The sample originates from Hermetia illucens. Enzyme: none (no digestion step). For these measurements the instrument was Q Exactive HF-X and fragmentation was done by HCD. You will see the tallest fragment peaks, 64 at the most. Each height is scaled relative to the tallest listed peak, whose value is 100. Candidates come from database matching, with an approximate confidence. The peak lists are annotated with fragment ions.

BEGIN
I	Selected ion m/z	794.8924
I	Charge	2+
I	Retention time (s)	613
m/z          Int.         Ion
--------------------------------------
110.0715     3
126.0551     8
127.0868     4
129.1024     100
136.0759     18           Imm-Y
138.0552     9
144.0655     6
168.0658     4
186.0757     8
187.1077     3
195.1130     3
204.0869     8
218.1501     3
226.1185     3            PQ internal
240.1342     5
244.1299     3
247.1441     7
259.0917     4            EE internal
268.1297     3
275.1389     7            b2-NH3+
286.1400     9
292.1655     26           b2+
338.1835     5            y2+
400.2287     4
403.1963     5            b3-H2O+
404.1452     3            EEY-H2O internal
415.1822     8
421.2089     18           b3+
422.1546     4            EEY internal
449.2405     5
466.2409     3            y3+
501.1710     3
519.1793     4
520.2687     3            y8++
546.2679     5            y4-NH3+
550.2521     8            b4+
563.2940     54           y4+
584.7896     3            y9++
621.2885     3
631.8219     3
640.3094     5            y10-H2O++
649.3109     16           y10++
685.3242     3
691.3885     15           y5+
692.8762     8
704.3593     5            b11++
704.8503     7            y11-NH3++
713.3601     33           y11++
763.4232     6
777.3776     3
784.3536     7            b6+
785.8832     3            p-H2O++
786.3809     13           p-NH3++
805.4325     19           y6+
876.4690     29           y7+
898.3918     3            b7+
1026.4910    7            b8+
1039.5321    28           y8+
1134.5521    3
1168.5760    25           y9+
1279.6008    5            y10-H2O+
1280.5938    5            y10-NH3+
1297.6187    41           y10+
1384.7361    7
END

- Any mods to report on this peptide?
  No modifications to list.

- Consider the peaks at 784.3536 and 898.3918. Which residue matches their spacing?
  The gap comes to 114.0382. The residue that fits is asparagine (N), residue mass 114.0429.

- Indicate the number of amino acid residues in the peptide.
  The peptide has 12 residues.

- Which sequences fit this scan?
  YKEEYANKPQRY, 99%

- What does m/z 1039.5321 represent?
  The peak at m/z 1039.5321 belongs to y8+, i.e. the last 8 residues (YANKPQRY), charge 1+.